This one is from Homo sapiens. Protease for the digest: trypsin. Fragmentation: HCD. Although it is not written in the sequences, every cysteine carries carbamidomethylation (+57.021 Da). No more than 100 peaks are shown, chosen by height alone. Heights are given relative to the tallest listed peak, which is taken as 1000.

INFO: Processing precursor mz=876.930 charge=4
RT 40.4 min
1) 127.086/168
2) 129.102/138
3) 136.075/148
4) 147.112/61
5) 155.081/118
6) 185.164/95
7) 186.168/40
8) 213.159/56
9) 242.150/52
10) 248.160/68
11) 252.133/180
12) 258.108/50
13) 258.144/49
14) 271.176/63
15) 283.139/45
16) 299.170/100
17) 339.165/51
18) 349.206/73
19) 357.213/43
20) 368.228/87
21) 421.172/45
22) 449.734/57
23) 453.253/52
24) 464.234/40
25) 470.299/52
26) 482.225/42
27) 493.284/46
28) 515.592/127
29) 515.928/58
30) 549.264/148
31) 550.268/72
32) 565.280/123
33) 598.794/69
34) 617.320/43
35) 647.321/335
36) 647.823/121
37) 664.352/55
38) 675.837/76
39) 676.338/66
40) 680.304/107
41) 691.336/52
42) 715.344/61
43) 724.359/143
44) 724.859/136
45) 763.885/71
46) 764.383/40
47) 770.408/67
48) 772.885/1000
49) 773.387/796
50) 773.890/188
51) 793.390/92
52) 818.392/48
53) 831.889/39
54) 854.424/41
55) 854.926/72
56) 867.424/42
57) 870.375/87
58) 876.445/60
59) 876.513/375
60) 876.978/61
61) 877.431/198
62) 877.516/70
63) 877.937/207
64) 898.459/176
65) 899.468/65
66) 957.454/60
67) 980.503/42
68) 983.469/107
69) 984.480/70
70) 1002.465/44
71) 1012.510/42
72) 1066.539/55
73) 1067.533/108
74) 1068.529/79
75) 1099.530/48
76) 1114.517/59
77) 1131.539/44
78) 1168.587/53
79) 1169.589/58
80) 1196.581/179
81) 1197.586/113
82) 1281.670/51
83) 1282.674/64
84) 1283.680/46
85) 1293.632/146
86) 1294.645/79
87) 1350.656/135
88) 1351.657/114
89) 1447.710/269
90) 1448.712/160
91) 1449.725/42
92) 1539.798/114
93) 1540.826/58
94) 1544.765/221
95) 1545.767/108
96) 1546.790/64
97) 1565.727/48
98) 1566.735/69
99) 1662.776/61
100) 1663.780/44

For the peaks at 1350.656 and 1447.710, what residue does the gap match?
Peak-to-peak difference 97.054; matches proline (P), residue mass 97.053.

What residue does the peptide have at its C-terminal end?
It is lysine (K).

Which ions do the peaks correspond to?
147.11 -> y1 +K, 248.16 -> y2 +T, 349.21 -> y3 +T, 464.23 -> y4 +D, 565.28 -> y5 +T, 283.14 -> y5^2, 664.35 -> y6 +V, 898.46 -> y8 +PH, 449.73 -> y8^2, 1012.51 -> y9 +N, 1099.53 -> y10 +S, 1196.58 -> y11 +P, 598.79 -> y11^2, 1293.63 -> y12 +P, 647.32 -> y12^2, 1350.66 -> y13 +G, 675.84 -> y13^2, 1447.71 -> y14 +P, 724.36 -> y14^2, 1544.77 -> y15 +P, 772.89 -> y15^2, 515.59 -> y15^3, 854.42 -> y16^2 +Y, 242.15 -> b3 +AGI, 299.17 -> b4 +G, 867.42 -> b10, 129.10 -> y1-H2O, 715.34 -> y14-H2O^2, 763.89 -> y15-H2O^2, 691.34 -> b8-H2O, 271.18 -> a4, 127.09 -> internal GP-CO, 155.08 -> internal GP, 185.16 -> internal VL-CO, 213.16 -> internal VL, 252.13 -> internal GPP, 258.11 -> internal DAA, 339.17 -> internal GPPS, 421.17 -> internal DAAY, 482.23 -> internal PPSEA, 136.08 -> imm. Y, 515.93 -> y15^3 isotope, 647.82 -> y12^2 isotope, 676.34 -> y13^2 isotope, 724.86 -> y14^2 isotope, 764.38 -> y15-H2O^2 isotope, 773.39 -> y15^2 isotope, 773.89 -> y15^2 2nd isotope, 854.93 -> y16^2 isotope, 899.47 -> y8 isotope, 1197.59 -> y11 isotope, 1294.65 -> y12 isotope, 1351.66 -> y13 isotope, 1448.71 -> y14 isotope, 1449.73 -> y14 2nd isotope, 1545.77 -> y15 isotope

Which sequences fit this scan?
AGIGPPSEASDSVLMKDAAYPPGPPSNPHVTDTTK
Match confidence: 0.99